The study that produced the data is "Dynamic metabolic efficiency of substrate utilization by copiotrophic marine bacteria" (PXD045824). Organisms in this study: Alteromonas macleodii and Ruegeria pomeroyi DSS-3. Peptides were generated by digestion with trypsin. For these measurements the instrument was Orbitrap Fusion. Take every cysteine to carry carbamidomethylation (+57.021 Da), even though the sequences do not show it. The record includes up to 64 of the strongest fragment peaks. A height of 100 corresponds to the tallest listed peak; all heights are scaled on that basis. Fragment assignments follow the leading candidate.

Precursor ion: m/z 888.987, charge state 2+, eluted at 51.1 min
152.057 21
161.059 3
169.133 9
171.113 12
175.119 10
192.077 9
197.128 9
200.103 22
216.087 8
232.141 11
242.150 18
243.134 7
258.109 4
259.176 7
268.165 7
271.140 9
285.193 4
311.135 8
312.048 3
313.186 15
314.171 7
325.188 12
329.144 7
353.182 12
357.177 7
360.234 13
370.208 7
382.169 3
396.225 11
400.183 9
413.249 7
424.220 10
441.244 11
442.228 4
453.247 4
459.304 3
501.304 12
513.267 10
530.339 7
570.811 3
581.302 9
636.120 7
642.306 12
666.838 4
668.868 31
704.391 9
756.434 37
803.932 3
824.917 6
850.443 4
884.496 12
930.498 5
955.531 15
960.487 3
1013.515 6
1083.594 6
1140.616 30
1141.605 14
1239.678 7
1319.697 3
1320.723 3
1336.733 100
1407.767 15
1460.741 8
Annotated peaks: [(1336.733, "y13"), (756.434, "y7"), (668.868, "y13^2"), (1140.616, "y11"), (200.103, "int. AQ"), (242.150, "b3"), (1407.767, "y14"), (955.531, "y9"), (313.186, "int. LAQ"), (360.234, "y3"), (884.496, "y8"), (353.182, "b4-17"), (325.188, "int. APVG"), (171.113, "b2"), (232.141, "y2"), (396.225, "int. QAPV"), (441.244, "b5"), (424.220, "b5-17"), (175.119, "y1"), (704.391, "y14^2"), (581.302, "int. PVGQAQ"), (271.140, "int. AQA"), (169.133, "int. PV-28"), (197.128, "int. PV"), (1239.678, "y12"), (413.249, "a5"), (530.339, "y5"), (268.165, "int. APV"), (370.208, "b4"), (1083.594, "y10"), (285.193, "int. VKG"), (453.247, "int. PVGQA"), (570.811, "y11^2"), (803.932, "y16^2"), (1319.697, "y13-17"), (459.304, "y4")]
Proposed sequence: GLAQAPVGQAQPEAVKGR, very strong
Formula: C76H129N25O24; Share of listed intensity explained: 71%; Cleavages seen: 15 of 17; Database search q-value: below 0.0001; Protein match: YHS domain protein (SPO0954, Q5LUU8); Residues: 44-61; Species: Ruegeria pomeroyi; Measured neutral mass: 1775.959 Da; Residues the ladder does not order: G1-L2, P12-E13